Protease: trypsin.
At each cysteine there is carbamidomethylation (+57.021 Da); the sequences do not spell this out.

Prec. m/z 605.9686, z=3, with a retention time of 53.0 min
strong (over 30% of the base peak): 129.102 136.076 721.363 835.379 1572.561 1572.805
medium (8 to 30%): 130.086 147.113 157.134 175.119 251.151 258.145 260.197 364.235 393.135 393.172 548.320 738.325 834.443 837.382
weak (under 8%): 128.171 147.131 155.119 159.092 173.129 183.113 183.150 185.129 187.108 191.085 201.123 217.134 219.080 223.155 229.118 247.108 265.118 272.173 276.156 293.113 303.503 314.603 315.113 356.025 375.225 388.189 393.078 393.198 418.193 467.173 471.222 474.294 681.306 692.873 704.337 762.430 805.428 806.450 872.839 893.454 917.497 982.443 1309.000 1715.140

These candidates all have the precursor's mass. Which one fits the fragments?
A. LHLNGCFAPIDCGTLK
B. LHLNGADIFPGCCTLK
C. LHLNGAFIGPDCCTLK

B, sequence LHLNGADIFPGCCTLK.

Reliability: very high, 99%
Peak labels:
y1-H2O+ 129.102
y1-NH3+ 130.086
y1+ 147.113
int(DI-CO) 201.123
a2+ 223.155
int(DI) 229.118
b2+ 251.151
y2+ 260.197
int(PGC) 315.113
b3+ 364.235
y7++ 418.193
y5+ 681.306
b7-NH3+ 704.337
b7+ 721.363
y6+ 738.325
a8+ 806.450
b8+ 834.443
y7+ 835.379
y8+ 982.443